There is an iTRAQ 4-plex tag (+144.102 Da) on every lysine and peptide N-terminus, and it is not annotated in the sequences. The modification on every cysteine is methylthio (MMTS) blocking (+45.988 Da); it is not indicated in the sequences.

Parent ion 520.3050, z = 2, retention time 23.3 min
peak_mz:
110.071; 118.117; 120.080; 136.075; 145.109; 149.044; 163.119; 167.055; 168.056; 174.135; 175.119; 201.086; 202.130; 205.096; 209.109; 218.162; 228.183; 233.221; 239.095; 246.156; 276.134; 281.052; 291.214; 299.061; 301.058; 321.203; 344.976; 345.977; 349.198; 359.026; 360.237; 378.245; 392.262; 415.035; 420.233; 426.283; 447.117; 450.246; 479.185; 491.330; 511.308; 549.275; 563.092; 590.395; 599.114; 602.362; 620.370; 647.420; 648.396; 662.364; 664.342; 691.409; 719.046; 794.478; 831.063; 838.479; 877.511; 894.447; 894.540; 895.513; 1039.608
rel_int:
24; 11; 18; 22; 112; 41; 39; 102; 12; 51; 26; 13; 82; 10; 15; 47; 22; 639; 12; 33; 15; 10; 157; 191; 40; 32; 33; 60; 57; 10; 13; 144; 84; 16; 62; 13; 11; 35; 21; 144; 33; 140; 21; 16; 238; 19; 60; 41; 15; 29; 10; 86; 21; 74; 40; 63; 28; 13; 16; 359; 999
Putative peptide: GFAEISK (near certain, 99%)
Elemental formula: C42[13C]6H78N10[15N]2O13
Explained intensity: 26%
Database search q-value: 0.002
Measured neutral mass: 1038.595 Da
Residues whose order the peaks leave open: none
Ion assignments: 120.08 -> immonium F; 145.11 -> tag ion; 174.14 -> a(1); 202.13 -> b(1); 291.21 -> y(1); 321.20 -> a(2); 349.20 -> b(2); 360.24 -> y(2)-18; 378.25 -> y(2); 420.23 -> b(3); 491.33 -> y(3); 549.28 -> b(4); 602.36 -> y(4)-18; 620.37 -> y(4); 662.36 -> b(5); 691.41 -> y(5); 838.48 -> y(6)

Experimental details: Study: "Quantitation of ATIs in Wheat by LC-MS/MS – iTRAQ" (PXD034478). Organisms in this study: Triticum aestivum and Triticum turgidum subsp. durum. Recorded for this sample: material: wholemeal flour (grain); extract: total extractable protein (50% 1-propanol, Tris-HCl, DTT), tryptic peptides; itraq mix: control cultivar (114, 116) and ATI-silenced line (115, 117). Digestion: trypsin. The mass spectrometer was Q Exactive HF.